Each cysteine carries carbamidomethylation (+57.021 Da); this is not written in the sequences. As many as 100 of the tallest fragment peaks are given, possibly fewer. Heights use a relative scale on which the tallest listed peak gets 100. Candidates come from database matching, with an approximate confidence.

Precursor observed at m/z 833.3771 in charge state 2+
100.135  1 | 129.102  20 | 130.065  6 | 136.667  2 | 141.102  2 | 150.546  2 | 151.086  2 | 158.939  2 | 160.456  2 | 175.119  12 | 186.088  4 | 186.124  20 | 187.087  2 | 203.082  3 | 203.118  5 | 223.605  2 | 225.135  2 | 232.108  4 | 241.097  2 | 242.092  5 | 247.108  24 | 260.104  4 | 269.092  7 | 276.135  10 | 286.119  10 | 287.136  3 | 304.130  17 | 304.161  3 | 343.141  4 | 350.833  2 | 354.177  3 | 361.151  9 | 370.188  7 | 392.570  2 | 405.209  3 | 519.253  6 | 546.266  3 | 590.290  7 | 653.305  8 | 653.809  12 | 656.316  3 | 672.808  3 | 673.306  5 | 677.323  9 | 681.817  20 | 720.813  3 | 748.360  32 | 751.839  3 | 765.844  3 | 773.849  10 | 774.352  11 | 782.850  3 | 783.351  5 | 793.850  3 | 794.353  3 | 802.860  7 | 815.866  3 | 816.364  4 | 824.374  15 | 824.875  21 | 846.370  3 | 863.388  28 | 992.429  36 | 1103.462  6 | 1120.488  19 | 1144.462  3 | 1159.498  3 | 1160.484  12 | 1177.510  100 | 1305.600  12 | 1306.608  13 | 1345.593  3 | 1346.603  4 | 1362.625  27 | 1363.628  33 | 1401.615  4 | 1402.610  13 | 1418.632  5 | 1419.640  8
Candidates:
1. TW(+15.99)GKGQEDASANTER: confident, 99%
Mods: oxidation on W2 | Precursor error: +0.4 ppm | Cleavages seen: 14 of 14 | Precursor neutral mass: 1664.740 Da
Identified fragments: 1177.510 is y11; 992.429 is y9; 748.360 is y7; 863.388 is y8; 824.875 is prec-H2O++ 13C; 186.124 is internal GK; 1120.488 is y10; 304.130 is b2; 824.374 is prec-H2O++; 1306.608 is y12 13C; 175.119 is y1; 1305.600 is y12; 1160.484 is y11-NH3; 653.809 is y12++ 13C; 774.352 is y14-H2O++ 13C; 276.135 is a2; 286.119 is b2-H2O; 773.849 is y14-H2O++; 677.323 is y6; 361.151 is b3; 653.305 is y12++; 590.290 is y5; 519.253 is y4; 1103.462 is y10-NH3; 783.351 is y14++ 13C; 343.141 is b3-H2O; 232.108 is internal W(+15.99)G-CO; 260.104 is internal W(+15.99)G; 186.088 is internal GQ; 1159.498 is y11-H2O; 782.850 is y14++; 546.266 is b5; 405.209 is y3; 304.161 is y2; 287.136 is y2-NH3; 656.316 is b6-H2O

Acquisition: The sample under study is from Borreliella burgdorferi. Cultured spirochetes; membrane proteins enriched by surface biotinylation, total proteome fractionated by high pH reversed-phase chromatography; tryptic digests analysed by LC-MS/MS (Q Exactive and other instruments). Sample conditions: run type: fraction series; strain: B31-5A4; extract: total proteome, high pH reversed-phase fractionation; fraction: fraction 6.